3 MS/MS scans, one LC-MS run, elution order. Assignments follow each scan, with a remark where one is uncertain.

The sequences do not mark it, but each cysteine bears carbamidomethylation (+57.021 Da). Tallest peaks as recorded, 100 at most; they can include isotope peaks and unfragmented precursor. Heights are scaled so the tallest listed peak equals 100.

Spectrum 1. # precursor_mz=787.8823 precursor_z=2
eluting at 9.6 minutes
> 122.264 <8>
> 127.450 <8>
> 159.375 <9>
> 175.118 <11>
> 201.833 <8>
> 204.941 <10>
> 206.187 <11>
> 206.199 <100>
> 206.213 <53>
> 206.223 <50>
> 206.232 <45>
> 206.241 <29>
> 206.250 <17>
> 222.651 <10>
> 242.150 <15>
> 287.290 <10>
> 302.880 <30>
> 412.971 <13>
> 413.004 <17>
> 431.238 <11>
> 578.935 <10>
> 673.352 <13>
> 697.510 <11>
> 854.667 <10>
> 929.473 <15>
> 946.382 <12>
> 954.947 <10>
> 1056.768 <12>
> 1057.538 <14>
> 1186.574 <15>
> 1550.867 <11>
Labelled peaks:
175.118: y1
431.238: y3
673.352: y5
929.473: y7
1057.538: y8
1186.574: y9
242.150: b2
Best hit: LQM(ox)EQQQQ(deam)LQQR (65%); else LQM(ox)EQQQQLQ(deam)QR (10%); else LQM(ox)EQQQQLQQ(deam)R (10%); else LQM(ox)EQQQ(deam)QLQQR (5%)
Localization is not certain.

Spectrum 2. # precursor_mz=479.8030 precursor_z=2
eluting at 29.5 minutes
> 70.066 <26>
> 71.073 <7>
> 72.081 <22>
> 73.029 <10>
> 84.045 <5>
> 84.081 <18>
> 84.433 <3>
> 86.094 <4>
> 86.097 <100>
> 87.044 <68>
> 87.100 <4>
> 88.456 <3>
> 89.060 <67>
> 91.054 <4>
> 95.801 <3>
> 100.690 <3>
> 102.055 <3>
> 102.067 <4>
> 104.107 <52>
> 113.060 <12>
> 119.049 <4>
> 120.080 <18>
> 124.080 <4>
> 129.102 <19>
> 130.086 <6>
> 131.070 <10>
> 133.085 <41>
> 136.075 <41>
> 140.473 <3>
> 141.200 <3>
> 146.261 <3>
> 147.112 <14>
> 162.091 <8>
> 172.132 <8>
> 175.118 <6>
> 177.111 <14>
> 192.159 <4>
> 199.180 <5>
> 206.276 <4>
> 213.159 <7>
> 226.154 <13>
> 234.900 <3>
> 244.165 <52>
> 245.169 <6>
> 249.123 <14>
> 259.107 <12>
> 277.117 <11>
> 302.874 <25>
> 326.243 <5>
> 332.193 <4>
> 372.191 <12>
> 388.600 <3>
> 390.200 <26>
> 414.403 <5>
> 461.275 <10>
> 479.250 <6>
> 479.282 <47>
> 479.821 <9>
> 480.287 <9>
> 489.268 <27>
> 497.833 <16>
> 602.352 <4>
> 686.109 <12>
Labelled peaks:
147.112: y1
244.165: y2
277.117: b2
390.200: b3
489.268: b4
602.352: b5
129.102: y1-H2O
130.086: y1-NH3
226.154: y2-H2O
259.107: b2-H2O
372.191: b3-H2O
162.091: a1
249.123: a2
461.275: a4
213.159: LV internal
326.243: LVI internal
70.066: imm. P
72.081: imm. V
84.081: imm. K-NH3
86.097: imm. L/I
136.075: imm. Y
87.100: imm. L/I 13C
245.169: y2 13C
Best hit: (+26)-YSLVIIPK (90%)
Intensity explained: 47% | Cleavages seen: 6 of 7 | Order not fixed by the main ion series: Y1-S2

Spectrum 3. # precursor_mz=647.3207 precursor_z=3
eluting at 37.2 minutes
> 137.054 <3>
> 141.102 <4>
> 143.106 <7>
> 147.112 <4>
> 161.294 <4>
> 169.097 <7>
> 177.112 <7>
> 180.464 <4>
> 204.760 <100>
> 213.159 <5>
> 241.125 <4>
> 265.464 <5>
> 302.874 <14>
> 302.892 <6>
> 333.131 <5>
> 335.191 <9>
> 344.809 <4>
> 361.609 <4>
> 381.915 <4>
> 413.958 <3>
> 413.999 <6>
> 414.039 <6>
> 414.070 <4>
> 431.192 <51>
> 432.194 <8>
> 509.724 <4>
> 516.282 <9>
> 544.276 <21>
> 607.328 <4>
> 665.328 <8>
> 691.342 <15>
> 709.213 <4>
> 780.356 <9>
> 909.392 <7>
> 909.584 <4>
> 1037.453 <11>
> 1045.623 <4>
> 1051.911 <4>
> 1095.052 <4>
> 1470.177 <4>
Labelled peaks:
147.112: y1
335.191: y3
665.328: y6
780.356: y7
909.392: y8
1037.453: y10
169.097: b2
431.192: b4
544.276: b5
691.342: b6
141.102: a2
516.282: a5
432.194: b4 13C
Best hit: (+26)-AAFDIFVLGAEDGCISTK (90%)
Intensity explained: 42% | Cleavages seen: 10 of 17 | Order not fixed by the main ion series: A1-A2, F3-D4, V7-L8, G9-A10, G13-I15, S16-T17

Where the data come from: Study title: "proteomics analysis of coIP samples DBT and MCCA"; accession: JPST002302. Origin (species): Mus musculus. Conditions of this sample: genotype: wild type; treatment: anti-MCCA antibody pull-down. Proteolysis was carried out with trypsin. Instrument: Q Exactive (fragmentation by HCD).